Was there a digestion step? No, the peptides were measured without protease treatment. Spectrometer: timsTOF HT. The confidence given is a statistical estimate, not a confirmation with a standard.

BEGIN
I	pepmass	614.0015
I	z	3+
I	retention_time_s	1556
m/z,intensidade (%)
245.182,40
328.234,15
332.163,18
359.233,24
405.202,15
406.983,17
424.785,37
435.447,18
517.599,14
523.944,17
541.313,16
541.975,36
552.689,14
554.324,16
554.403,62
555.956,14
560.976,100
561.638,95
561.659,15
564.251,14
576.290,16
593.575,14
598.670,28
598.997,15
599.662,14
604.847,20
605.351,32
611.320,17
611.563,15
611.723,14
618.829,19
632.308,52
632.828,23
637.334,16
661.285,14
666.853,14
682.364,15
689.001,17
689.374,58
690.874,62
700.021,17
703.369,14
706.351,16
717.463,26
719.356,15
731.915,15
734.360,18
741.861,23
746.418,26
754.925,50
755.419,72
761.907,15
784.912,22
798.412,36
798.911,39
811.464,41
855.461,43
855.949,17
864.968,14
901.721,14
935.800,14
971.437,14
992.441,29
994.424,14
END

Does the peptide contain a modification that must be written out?
No, there is none to report.

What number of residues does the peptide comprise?
The peptide is 17 residues long.

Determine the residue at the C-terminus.
L/I = leucine or isoleucine.

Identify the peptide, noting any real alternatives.
SMIKGDTSGDYKKALLL 0.99

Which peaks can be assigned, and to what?
245.182: y2; 424.785: y7 2+; 554.324: y10 2+; 604.847: y11 2+; 690.874: y13 2+; 754.925: y14 2+; 811.464: y15 2+; 541.313: y15 3+; 332.163: b3; 632.308: b6; 992.441: b10; 706.351: b13 2+; 741.861: b14 2+; 798.412: b15 2+; 682.364: y13-NH3 2+; 746.418: y14-NH3 2+; 328.234: KKA internal; 798.911: b15 2+ isotope